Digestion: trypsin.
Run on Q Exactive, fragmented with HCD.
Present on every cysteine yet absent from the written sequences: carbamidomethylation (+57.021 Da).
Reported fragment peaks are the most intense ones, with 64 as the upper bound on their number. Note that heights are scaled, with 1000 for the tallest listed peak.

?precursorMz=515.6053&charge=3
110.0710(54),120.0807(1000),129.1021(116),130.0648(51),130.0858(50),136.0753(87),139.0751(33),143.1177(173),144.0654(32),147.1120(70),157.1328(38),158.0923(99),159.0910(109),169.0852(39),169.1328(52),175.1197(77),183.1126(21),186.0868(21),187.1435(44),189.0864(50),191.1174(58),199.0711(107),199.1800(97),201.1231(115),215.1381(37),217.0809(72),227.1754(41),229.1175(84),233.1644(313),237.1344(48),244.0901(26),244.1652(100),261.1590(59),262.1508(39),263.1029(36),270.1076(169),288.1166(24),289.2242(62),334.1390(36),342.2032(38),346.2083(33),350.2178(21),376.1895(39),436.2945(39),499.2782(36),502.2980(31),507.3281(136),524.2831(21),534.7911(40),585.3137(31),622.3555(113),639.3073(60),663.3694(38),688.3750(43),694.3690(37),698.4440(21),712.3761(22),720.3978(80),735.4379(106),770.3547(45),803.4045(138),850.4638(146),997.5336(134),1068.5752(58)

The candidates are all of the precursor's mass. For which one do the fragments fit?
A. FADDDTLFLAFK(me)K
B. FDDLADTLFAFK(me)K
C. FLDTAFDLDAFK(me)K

It is C, FLDTAFDLDAFK(me)K. Ion matches (b and y): 5 for A, 5 for B and 14 for C.

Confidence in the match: 90%
Matched peaks: immonium F 120.0807, y1-H2O 129.1021, y1-NH3 130.0858, y1 147.1120, int DT-CO 189.0864, int DT-H2O 199.0711, int LD-CO 201.1231, int DT 217.0809, int LD 229.1175, a2 233.1644, b2 261.1590, int FD 263.1029, int DTA-H2O 270.1076, int DTA 288.1166, y2 289.2242, int AFD 334.1390, b3 376.1895, y3 436.2945, y8^2 499.2782, y4 507.3281, y9^2 534.7911, y10^2 585.3137, y5 622.3555, y6 735.4379, y7 850.4638, y8 997.5336, y9 1068.5752